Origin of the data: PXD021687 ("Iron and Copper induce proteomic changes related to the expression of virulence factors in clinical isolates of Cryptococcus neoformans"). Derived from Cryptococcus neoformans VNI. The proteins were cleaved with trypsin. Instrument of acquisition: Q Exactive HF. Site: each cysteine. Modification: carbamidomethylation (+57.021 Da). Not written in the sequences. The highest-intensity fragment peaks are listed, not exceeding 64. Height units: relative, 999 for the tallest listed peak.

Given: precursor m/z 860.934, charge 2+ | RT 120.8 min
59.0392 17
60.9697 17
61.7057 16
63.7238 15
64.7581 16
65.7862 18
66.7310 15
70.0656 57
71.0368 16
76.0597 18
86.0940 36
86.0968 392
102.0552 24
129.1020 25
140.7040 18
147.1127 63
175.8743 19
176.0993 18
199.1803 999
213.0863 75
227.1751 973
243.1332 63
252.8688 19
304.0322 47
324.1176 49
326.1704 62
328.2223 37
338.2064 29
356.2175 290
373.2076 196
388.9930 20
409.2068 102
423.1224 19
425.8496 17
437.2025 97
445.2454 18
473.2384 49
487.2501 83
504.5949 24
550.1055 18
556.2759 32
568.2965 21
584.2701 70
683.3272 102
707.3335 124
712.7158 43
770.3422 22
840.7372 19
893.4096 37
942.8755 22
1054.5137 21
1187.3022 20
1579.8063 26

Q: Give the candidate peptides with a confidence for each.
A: LIEPDLFWGYNPEK (99%)

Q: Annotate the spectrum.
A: 70.0656 imm P, 86.0968 imm L/I, 102.0552 imm E, 129.1020 y1-H2O, 147.1127 y1, 199.1803 a2, 213.0863 internal PD, 227.1751 b2, 243.1332 internal IE, 326.1704 internal PDL, 328.2223 a3, 338.2064 b3-H2O, 356.2175 b3, 373.2076 y3, 473.2384 internal PDLF, 487.2501 y4, 568.2965 b5, 683.3272 y11 2+, 707.3335 y6, 893.4096 y7

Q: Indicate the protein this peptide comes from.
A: Fatty acid synthase subunit alpha, fungi type (CNAG_02100, J9VSX5), residues 674 to 687.

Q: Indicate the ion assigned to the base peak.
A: That's a2 at m/z 199.1803, in other words the first 2 residues (LI), charge 1+, minus CO.